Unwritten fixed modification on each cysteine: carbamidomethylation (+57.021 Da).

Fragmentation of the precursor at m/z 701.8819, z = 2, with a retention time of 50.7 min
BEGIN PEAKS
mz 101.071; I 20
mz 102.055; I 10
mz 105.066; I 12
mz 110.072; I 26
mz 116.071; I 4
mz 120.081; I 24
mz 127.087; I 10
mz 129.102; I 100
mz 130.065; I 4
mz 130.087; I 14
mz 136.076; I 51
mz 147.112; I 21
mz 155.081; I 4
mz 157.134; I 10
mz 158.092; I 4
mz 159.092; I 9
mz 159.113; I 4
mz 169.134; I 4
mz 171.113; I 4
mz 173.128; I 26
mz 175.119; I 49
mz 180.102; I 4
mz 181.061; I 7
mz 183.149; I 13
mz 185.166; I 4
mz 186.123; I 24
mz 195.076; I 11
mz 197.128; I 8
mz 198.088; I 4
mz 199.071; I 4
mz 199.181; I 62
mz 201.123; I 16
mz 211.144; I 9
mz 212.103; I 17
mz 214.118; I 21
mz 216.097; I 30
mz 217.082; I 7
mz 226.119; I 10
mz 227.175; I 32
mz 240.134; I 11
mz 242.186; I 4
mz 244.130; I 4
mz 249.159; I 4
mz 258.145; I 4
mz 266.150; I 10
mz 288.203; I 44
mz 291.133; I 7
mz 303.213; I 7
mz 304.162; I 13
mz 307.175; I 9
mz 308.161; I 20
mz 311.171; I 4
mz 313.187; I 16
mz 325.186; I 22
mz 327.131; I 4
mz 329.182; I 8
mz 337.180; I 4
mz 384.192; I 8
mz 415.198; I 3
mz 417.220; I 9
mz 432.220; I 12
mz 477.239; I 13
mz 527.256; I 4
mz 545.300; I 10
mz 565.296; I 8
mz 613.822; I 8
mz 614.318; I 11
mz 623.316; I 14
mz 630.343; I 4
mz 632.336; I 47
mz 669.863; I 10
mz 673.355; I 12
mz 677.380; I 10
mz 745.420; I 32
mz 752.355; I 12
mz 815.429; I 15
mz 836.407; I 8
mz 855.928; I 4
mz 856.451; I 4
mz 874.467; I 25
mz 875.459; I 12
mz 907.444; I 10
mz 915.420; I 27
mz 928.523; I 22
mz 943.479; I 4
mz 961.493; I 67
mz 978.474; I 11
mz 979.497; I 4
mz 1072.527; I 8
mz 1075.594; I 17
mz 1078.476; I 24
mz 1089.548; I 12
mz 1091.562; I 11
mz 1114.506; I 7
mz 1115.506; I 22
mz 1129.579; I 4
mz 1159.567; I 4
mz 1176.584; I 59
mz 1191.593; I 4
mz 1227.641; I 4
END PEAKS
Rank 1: LLSQSEISLQER (0.99)
Calculated mass: 1401.7464 Da
Precursor mass error: +2.1 ppm
Intensity explained: 33%
Cleavages seen: 10 of 11
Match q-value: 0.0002
Measured neutral mass: 1401.749 Da
Order not fixed by the main ion series: none
Fragment matches:
- imm(Q), 101.071
- imm(E), 102.055
- y1-NH3, 158.092
- y1, 175.119
- a2, 199.181
- b2, 227.175
- y2, 304.162
- internal LSQ-H2O, 311.171
- internal LSQ, 329.182
- y3-NH3, 415.198
- y3, 432.220
- y4, 545.300
- y5, 632.336
- y6, 745.420
- y7-H2O, 856.451
- y7, 874.467
- y8-H2O, 943.479
- y8, 961.493
- y9-NH3, 1072.527
- y9, 1089.548
- y10-NH3, 1159.567
- y10, 1176.584
Further peaks fit a co-eluting peptide: NPLYYEGGNTFK, charge 2, m/z 701.83; its peaks: y1 147.112, b2 212.103, b3 325.186, y6 623.316, y7 752.355, y8 915.420, y9 1078.476

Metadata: The material is from Dreissena polymorpha. Proteins were proteolysed with trypsin. Measurements were performed with Q Exactive as the instrument.